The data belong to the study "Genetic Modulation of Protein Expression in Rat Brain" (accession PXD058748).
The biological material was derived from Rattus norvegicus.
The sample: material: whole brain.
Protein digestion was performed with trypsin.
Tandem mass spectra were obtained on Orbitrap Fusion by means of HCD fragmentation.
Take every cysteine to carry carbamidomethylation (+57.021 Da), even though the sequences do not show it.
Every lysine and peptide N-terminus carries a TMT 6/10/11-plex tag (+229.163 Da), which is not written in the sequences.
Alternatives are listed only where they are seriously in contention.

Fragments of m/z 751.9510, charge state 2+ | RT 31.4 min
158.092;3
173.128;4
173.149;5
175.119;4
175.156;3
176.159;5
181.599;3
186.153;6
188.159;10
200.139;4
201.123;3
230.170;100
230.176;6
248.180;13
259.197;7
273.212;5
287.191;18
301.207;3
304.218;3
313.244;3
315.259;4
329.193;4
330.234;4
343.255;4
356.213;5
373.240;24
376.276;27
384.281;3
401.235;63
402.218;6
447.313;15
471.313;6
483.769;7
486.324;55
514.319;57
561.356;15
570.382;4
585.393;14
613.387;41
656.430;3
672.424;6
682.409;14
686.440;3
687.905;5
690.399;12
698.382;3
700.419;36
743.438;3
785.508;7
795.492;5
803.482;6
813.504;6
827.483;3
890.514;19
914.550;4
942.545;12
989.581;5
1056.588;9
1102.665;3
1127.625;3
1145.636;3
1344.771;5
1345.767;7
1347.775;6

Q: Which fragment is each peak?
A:
| m/z | ion |
|---|---|
| 376.276 | y1 +K |
| 447.313 | y2 +A |
| 561.356 | y3 +N |
| 690.399 | y4 +E |
| 803.482 | y5 +I |
| 890.514 | y6 +S |
| 989.581 | y7 +V |
| 1102.665 | y8 +L |
| 287.191 | b1 +G |
| 401.235 | b2 +N |
| 514.319 | b3 +L |
| 613.387 | b4 +V |
| 700.419 | b5 +S |
| 813.504 | b6 +I |
| 942.545 | b7 +E |
| 1056.588 | b8 +N |
| 1127.625 | b9 +A |
| 682.409 | b5-18 |
| 795.492 | b6-18 |
| 259.197 | a1 |
| 373.240 | a2 |
| 486.324 | a3 |
| 585.393 | a4 |
| 672.424 | a5 |
| 785.508 | a6 |
| 914.550 | a7 |
| 743.438 | prec-17^2 |
| 173.128 | SI-28 internal |
| 201.123 | SI internal |
| 230.170 | cleaved tag |

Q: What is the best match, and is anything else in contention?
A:
  GNLVSIENAK, 0.99

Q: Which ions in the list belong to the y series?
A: y1, y2, y3, y4, y5, y6, y7 and y8.

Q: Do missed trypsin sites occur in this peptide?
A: The peptide contains none.